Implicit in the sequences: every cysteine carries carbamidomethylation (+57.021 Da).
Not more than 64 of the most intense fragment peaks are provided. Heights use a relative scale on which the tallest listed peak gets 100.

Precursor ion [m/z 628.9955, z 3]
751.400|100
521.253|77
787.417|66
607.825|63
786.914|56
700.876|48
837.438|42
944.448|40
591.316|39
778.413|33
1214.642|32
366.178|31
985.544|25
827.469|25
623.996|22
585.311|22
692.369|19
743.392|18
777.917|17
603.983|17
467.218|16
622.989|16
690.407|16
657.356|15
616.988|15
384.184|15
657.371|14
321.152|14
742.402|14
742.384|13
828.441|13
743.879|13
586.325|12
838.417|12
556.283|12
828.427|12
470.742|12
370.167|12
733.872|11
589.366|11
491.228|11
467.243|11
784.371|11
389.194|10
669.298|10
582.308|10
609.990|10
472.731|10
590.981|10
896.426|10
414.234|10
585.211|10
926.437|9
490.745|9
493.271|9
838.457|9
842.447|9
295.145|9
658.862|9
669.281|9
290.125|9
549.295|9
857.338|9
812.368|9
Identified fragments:
751.400  y14(2+)
787.417  y15(2+) isotope
607.825  y11(2+)
786.914  y15(2+)
700.876  y13(2+)
837.438  y16(2+)
778.413  y15-NH3(2+)
1214.642  y11
366.178  b5-H2O
985.544  y9
827.469  y7
692.369  y13-NH3(2+)
777.917  y15-H2O(2+)
467.218  b6-H2O
622.989  p-H2O(3+)
690.407  y6
657.356  y12(2+)
384.184  b5
742.402  y14-H2O(2+)
828.441  y16-H2O(2+)
589.366  y5
609.990  y18(3+)
590.981  y17(3+)
414.234  y7(2+)
493.271  y9(2+)
Plausible peptides:
1) GGPTATSVTQGTHTTLVTR, 0.99
Modified residues: none
Theoretical neutral mass: 1883.9701 Da
Bond coverage: 12 of 18
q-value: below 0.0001
Species: Homo sapiens
Order taken from the database: T9-Q10, G11-T12, T15-R19

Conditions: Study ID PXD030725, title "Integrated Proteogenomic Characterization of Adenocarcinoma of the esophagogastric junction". The material is from Homo sapiens. Conditions of this sample: material: esophagogastric junction tissue. Enzymatic digestion was performed using trypsin. Measurements were performed with autoflex as the instrument.